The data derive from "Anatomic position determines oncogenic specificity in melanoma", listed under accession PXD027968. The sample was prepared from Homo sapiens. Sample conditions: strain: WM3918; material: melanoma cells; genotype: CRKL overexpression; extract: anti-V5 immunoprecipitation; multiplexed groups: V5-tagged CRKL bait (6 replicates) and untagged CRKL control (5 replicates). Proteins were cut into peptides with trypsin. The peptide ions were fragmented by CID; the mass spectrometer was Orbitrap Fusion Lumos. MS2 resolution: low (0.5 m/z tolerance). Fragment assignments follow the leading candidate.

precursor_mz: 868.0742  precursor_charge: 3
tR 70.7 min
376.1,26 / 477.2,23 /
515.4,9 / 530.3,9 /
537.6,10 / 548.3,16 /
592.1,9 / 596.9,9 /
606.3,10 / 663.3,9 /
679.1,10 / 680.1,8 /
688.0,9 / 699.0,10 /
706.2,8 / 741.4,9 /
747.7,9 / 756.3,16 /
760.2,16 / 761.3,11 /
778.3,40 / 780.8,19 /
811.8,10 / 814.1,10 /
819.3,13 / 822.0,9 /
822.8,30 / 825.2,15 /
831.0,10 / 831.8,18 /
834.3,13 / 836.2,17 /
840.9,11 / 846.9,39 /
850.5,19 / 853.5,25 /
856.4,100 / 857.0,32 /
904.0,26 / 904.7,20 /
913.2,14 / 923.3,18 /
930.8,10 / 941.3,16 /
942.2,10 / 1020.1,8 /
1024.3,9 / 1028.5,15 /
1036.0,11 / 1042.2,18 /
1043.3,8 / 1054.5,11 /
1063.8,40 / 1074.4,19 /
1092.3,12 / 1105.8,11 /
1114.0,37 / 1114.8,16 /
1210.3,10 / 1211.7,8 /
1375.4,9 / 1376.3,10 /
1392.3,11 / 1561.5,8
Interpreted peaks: 376.1 = y(1) | 477.2 = y(2) | 548.3 = y(3) | 663.3 = y(4) | 778.3 = y(5) | 941.3 = y(6) | 1042.2 = y(7) | 756.3 = y(11) 2+ | 834.3 = y(13) 2+ | 592.1 = b(3) | 706.2 = b(4) | 688.0 = b(11) 2+ | 780.8 = b(12) 2+ | 831.8 = b(13) 2+ | 1063.8 = b(17) 2+ | 1114.0 = b(18) 2+ | 760.2 = y(5)-H2O | 1074.4 = b(8)-NH3 | 904.0 = b(14)-H2O 2+ | 1054.5 = b(17)-H2O 2+ | 942.2 = y(6) M+1 | 1043.3 = y(7) M+1
Best candidate: [TMT6plex]-QYANDNGVDGE[Dehydrated]WTYDDATK[TMT6plex]
Estimated confidence: 45%
Not ruled out: [TMT6plex]-QYANDNGVD[Dehydrated]GEWTYDDATK[TMT6plex] (30%); [TMT6plex]-QYAND[Dehydrated]NGVDGEWTYDDATK[TMT6plex] (10%)
The peaks do not settle the modification site.
Protein's organism: Streptococcus sp.
Precursor neutral mass: 2601.201 Da